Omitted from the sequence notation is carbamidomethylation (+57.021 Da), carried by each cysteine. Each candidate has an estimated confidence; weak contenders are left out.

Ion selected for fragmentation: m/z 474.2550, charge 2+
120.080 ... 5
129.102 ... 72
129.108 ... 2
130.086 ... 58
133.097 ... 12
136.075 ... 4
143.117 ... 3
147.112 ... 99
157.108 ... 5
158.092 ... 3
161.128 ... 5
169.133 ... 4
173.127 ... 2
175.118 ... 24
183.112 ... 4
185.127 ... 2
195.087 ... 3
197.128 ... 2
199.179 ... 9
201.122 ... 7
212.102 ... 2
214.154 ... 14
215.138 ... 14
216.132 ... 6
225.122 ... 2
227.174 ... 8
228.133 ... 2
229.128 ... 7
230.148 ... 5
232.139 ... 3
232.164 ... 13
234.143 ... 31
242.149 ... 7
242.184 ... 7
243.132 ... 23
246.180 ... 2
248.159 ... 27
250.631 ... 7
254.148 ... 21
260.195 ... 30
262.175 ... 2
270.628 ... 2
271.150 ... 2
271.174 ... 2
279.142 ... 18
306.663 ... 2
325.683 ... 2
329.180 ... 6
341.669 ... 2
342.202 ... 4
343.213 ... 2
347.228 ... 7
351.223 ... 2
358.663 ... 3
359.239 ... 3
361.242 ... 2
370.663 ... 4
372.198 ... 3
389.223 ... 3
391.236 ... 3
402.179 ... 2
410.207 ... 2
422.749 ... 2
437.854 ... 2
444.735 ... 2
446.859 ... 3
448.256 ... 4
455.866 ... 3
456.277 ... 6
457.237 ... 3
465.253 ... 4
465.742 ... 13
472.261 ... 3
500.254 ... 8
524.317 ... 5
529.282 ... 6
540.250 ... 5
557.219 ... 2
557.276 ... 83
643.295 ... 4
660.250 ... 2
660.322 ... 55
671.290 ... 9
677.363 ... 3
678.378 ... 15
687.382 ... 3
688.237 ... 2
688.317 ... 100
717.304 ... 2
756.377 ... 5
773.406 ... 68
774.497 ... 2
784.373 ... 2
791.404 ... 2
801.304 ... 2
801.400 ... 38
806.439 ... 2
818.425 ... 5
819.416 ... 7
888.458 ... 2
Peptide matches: {"RNTQGMLK": "99%"}
Modified residues: none; Molecular formula: C38H70N14O12S; Monoisotopic mass: 946.5018 Da; Share of listed intensity explained: 63%; Bonds covered: 7 of 7; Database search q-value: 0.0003; From protein: Myosin-4 (Myh4, Q5SX39); Residues: 1648-1655
Peak assignments:
147.112	y1
260.195	y2
391.236	y3
448.256	y4
677.363	y6
791.404	y7
271.150	b2
372.198	b3
500.254	b4
250.631	b4^2
557.276	b5
279.142	b5^2
688.317	b6
801.400	b7
129.102	y1-H2O
130.086	y1-NH3
242.184	y2-H2O
540.250	b5-NH3
270.628	b5-NH3^2
671.290	b6-NH3
784.373	b7-NH3
472.261	a4
529.282	a5
660.322	a6
773.406	a7
465.253	parent-H2O^2
465.742	parent-NH3^2

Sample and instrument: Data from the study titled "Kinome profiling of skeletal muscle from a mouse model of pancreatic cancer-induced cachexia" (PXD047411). In terms of species, the sample is from Mus musculus. Recorded for this sample: strain: C57BL/6J; material: quadriceps muscle; extract: multiplexed kinase inhibitor bead enrichment. Proteolytic enzyme: trypsin. Spectra from Q Exactive HF, fragmentation method HCD.